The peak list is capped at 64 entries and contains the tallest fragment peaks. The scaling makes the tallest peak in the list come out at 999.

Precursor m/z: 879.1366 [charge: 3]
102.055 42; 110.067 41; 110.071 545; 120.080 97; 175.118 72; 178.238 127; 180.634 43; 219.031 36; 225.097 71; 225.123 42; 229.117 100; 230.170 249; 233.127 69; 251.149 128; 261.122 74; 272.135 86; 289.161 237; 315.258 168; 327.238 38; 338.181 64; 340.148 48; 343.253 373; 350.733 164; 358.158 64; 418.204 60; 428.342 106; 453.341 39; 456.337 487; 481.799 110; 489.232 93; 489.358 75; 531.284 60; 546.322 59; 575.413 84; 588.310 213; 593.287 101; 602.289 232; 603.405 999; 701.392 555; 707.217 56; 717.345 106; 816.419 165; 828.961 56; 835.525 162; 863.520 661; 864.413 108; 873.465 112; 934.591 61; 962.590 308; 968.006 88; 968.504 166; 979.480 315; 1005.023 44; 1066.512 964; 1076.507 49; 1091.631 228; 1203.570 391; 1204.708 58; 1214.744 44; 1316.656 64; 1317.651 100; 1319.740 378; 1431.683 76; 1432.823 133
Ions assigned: 175.118 -> y1; 289.161 -> y2; 418.204 -> y3; 531.284 -> y4; 588.310 -> y5; 701.392 -> y6; 816.419 -> y7; 979.480 -> y8; 1066.512 -> y9; 1203.570 -> y10; 602.289 -> y10^2+; 1316.656 -> y11; 1431.683 -> y12; 343.253 -> b1; 456.337 -> b2; 603.405 -> b3; 863.520 -> b5; 962.590 -> b6; 1091.631 -> b7; 1204.708 -> b8; 1319.740 -> b9; 1432.823 -> b10; 828.961 -> b12^2+; 968.006 -> b14^2+; 272.135 -> y2-NH3; 593.287 -> y10-H2O^2+; 315.258 -> a1; 428.342 -> a2; 575.413 -> a3; 835.525 -> a5; 934.591 -> a6; 873.465 -> prec-NH3^3+; 225.097 -> int HS; 229.117 -> int VE; 233.127 -> int PY-CO; 251.149 -> int LH; 261.122 -> int PY; 338.181 -> int LHS; 340.148 -> int ELD-H2O; 358.158 -> int ELD; 489.232 -> int PYVE; 717.345 -> int PYVELD; 102.055 -> imm(E); 110.071 -> imm(H); 120.080 -> imm(F); 230.170 -> tag ion; 968.504 -> b14^2+ isotope; 1317.651 -> y11 isotope
Leading candidate: (+229.16)-LIFPYVELDLHSYDLGIENR - 99%
Modifications: a TMT 6/10/11-plex tag on the N-terminus | Molecular formula: C120[13C]4H188N27[15N]O35 | Calculated mass: 2634.3896 Da | Mass error: -0.6 ppm | Bond coverage: 18 of 19 | From protein: Isocitrate dehydrogenase [NADP] (IDH1, A0ABI7YFB6) | Organism: Felis catus | Order not fixed by the main ion series: P4-Y5

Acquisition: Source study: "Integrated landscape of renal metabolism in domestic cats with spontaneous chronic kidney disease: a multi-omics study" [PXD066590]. Biological source: Felis catus. Protease for the digest: trypsin. Spectra were acquired on Orbitrap Fusion Lumos.